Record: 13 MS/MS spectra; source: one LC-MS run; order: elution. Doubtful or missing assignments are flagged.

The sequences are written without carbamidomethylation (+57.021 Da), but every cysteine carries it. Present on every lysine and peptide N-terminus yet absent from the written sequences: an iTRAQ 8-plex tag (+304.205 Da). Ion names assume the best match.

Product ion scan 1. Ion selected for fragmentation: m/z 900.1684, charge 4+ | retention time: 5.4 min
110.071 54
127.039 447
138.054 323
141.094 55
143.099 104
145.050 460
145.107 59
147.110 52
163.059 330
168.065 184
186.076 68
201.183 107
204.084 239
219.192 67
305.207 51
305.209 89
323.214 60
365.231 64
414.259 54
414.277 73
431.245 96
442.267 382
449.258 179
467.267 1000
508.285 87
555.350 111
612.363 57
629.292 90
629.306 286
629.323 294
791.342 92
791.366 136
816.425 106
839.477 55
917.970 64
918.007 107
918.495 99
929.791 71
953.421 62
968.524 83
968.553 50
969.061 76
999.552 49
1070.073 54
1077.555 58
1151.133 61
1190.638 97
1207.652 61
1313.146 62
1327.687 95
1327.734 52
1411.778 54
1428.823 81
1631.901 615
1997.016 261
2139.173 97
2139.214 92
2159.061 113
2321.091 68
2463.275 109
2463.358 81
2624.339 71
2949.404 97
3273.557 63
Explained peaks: none
Plausible peptides: none found
Precursor neutral mass: 3596.644 Da

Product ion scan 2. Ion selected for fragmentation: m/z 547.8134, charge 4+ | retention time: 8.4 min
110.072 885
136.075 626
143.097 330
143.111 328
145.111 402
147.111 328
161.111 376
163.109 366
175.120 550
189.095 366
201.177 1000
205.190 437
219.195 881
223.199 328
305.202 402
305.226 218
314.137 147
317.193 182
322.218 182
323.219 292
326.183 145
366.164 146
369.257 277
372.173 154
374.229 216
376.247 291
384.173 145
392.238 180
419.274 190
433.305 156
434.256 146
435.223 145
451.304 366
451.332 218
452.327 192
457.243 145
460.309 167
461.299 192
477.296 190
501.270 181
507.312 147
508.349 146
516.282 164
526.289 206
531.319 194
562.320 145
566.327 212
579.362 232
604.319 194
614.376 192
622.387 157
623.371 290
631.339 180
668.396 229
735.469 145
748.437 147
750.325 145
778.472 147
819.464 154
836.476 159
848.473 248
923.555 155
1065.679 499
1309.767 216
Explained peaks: none
Plausible peptides: unassigned
Precursor neutral mass: 2187.224 Da

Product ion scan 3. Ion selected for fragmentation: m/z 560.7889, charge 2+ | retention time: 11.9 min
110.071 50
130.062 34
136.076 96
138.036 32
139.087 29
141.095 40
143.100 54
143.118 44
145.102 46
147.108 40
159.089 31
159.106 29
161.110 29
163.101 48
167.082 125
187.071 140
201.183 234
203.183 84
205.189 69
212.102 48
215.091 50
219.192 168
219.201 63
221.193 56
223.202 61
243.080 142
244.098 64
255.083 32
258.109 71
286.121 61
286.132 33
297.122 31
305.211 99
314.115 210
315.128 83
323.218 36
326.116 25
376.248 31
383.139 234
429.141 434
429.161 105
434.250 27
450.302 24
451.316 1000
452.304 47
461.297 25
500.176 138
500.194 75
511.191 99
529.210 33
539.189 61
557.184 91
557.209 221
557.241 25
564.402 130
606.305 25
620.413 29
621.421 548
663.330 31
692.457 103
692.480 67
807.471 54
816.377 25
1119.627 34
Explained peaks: none
Plausible peptides: no confident match
Precursor neutral mass: 1119.563 Da

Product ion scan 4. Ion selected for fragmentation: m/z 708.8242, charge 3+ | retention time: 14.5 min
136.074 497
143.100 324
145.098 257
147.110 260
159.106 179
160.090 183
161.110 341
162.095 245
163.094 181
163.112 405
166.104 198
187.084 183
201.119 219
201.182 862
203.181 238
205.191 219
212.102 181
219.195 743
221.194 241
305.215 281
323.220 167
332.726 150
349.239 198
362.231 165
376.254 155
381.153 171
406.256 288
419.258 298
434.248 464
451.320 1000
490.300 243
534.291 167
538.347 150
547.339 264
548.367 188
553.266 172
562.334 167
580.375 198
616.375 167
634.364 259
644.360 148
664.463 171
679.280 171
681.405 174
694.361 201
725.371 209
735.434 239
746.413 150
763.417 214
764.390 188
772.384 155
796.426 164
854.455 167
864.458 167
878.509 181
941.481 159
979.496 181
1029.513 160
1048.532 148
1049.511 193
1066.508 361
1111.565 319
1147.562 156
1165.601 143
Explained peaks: none
Plausible peptides: none found
Precursor neutral mass: 2123.451 Da

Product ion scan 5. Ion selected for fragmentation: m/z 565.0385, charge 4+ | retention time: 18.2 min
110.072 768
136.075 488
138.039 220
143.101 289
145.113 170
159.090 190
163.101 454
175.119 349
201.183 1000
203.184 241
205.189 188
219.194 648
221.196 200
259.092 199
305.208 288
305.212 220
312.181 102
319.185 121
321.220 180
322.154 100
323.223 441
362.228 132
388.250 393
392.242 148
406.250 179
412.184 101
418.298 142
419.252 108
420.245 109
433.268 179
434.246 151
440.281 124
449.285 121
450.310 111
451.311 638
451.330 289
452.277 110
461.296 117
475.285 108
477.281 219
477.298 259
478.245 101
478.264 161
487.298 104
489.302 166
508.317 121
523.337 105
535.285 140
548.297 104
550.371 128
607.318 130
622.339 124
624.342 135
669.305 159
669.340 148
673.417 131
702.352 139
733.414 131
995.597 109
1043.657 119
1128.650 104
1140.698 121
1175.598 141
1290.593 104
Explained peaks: none
Plausible peptides: unknown
Precursor neutral mass: 2256.125 Da

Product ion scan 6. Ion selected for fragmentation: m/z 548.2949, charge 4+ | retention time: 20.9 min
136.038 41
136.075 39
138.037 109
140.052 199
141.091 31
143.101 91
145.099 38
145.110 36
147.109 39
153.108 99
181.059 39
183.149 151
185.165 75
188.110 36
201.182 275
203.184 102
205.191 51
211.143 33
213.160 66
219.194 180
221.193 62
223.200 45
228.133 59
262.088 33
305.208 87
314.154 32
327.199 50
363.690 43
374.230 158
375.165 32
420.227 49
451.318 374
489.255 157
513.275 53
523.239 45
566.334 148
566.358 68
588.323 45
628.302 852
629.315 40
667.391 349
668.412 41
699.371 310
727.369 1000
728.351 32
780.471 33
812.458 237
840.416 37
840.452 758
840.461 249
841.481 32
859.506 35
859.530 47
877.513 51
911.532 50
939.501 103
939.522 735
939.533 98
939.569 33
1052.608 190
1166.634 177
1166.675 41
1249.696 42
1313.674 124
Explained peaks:
m/z 451.318: y1 +K
m/z 840.461: b5
m/z 911.532: b6 +A
Plausible peptides:
1) SFTLSANARMDQLK, 0.20
2) NQGGFDMIRSGRDK picked at isotope +1, 0.10
Precursor neutral mass: 2189.150 Da

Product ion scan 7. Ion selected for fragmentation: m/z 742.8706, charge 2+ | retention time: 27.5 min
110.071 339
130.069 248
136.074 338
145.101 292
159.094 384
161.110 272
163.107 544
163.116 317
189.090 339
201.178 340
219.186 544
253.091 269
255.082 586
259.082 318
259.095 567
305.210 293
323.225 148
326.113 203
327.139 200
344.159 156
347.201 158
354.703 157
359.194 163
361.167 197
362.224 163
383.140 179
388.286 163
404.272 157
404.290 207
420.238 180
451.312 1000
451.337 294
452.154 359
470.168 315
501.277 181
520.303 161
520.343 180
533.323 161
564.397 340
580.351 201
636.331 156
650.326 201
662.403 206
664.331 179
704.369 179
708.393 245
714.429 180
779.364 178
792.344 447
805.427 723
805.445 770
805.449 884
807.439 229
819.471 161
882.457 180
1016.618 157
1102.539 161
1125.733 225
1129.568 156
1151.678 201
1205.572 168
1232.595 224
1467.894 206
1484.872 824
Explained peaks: none
Plausible peptides: no reliable match
Precursor neutral mass: 1483.727 Da

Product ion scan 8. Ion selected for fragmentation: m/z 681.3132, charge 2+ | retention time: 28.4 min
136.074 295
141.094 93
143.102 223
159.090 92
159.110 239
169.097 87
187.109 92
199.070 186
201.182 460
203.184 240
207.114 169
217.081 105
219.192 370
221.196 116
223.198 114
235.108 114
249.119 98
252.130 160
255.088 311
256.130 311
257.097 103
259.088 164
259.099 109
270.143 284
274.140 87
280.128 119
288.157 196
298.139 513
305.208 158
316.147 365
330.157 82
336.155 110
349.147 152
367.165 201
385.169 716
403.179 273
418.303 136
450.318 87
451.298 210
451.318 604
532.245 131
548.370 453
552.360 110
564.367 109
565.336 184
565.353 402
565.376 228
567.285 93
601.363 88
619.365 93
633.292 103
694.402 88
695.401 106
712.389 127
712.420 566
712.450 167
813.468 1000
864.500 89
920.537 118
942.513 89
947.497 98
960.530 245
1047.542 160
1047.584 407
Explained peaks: none
Plausible peptides: unknown
Precursor neutral mass: 1360.612 Da

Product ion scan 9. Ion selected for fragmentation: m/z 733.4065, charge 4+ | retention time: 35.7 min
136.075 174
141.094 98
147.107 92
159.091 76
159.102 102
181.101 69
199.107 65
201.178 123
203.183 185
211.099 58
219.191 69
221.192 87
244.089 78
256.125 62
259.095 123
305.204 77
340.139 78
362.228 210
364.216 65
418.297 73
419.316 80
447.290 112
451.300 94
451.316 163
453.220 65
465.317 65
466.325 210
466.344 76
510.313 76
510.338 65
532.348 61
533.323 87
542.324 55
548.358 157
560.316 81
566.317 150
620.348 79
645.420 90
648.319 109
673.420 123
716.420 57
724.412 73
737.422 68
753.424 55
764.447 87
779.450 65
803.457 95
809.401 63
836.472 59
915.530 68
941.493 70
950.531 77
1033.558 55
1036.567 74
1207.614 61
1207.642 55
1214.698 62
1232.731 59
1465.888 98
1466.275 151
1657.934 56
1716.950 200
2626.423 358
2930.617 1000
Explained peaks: none
Plausible peptides: unassigned
Precursor neutral mass: 2929.597 Da

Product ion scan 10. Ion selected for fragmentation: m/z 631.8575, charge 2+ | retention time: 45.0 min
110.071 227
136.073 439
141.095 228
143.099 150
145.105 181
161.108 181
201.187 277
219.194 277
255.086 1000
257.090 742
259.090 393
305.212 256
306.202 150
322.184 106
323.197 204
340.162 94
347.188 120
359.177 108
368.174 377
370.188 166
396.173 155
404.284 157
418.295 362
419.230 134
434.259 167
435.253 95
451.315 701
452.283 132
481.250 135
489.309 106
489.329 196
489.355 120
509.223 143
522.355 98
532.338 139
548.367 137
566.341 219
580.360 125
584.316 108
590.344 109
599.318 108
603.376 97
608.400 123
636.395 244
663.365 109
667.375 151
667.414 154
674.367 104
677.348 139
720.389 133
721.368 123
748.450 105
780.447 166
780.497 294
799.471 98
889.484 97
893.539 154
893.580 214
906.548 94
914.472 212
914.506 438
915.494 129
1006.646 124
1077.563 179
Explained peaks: none
Plausible peptides: not identified
Precursor neutral mass: 1261.700 Da

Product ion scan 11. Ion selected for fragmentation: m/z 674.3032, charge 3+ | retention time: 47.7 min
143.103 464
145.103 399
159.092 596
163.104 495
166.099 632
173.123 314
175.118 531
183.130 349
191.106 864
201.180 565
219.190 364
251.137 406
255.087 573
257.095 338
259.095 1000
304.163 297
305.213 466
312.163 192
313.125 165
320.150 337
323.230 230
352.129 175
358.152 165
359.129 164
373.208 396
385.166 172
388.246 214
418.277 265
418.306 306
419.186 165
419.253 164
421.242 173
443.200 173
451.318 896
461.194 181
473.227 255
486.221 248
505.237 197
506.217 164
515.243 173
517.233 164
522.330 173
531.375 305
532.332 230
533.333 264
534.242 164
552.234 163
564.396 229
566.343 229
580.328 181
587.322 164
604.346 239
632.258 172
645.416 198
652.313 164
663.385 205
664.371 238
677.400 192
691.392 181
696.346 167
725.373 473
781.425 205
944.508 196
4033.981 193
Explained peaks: none
Plausible peptides: no reliable match
Precursor neutral mass: 2019.888 Da

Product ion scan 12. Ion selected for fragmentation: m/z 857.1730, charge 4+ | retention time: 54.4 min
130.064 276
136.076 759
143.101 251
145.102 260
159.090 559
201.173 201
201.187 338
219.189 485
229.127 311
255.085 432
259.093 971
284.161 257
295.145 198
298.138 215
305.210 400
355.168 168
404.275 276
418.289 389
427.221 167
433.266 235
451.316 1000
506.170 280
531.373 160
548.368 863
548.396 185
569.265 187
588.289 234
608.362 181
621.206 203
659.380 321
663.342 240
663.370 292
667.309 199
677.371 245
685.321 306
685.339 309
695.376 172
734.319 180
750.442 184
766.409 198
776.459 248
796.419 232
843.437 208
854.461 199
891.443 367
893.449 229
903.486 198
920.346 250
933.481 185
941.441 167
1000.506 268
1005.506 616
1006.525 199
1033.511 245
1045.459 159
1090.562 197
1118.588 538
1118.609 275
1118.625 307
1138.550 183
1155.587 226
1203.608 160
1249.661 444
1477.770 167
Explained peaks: none
Plausible peptides: not identified
Precursor neutral mass: 3424.663 Da

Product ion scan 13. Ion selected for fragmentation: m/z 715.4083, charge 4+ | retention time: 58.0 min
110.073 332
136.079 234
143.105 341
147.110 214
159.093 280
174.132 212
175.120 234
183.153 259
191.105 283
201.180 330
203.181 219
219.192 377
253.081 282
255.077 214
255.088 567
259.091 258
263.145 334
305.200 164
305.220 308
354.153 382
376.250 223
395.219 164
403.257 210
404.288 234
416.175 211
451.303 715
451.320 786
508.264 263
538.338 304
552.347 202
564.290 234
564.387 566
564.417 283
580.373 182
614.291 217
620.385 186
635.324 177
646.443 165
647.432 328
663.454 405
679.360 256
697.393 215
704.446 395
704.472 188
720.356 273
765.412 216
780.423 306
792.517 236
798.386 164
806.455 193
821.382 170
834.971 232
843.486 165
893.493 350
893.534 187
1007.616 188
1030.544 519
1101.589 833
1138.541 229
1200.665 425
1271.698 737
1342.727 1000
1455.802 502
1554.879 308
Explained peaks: none
Plausible peptides: none found
Precursor neutral mass: 2857.604 Da

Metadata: Organism: Arachis hypogaea. The protein sample was treated with trypsin for digestion. The data come from TripleTOF 5600.